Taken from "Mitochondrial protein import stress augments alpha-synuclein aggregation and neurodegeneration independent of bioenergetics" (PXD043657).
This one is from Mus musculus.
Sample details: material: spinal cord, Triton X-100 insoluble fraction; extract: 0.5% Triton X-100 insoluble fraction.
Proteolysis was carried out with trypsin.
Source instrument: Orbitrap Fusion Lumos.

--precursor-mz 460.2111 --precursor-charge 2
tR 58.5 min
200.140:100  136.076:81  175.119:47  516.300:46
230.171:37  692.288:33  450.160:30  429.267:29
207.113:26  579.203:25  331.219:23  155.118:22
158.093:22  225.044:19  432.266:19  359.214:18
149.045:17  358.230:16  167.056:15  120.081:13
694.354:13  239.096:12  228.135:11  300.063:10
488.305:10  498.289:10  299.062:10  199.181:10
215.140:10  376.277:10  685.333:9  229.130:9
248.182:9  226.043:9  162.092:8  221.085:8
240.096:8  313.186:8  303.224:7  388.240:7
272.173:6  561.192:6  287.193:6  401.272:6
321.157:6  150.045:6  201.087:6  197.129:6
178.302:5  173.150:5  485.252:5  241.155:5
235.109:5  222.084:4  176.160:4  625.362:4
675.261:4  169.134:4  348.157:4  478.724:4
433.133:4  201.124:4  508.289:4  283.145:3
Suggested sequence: not identified
Measured neutral mass: 918.408 Da